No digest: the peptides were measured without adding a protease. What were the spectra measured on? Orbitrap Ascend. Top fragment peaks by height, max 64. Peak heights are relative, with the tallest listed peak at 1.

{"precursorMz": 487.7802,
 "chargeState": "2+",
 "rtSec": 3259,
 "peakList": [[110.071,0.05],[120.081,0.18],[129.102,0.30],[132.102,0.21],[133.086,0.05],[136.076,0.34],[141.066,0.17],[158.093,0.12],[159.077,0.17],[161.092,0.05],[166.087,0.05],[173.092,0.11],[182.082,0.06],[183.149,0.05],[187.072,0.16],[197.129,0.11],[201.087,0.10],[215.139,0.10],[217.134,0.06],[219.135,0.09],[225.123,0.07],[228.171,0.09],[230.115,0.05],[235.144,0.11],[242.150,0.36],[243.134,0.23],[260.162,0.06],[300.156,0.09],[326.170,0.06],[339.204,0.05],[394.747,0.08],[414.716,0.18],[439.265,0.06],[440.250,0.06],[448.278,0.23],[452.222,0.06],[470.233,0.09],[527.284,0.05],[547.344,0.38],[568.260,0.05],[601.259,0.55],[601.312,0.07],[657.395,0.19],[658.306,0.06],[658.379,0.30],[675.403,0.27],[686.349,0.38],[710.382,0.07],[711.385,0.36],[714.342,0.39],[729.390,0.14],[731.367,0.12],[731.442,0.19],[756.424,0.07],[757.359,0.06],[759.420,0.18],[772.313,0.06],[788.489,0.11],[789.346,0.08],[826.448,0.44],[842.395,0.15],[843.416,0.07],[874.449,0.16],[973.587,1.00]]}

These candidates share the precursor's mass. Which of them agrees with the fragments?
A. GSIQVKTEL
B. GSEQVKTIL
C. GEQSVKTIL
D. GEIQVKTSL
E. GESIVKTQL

D, which is GEIQVKTSL. The number of matched b and y ions is 1 for A, 1 for B, 4 for C, 11 for D and 5 for E.

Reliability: 99%
Ions assigned:
y5	547.344
y6-NH3	658.379
y6	675.403
y4	448.278
y1	132.102
y6-H2O	657.395
a2	159.077
b2	187.072
y7	788.489
b3	300.156
y2	219.135
y7²⁺	394.747
b7	756.424
b5	527.284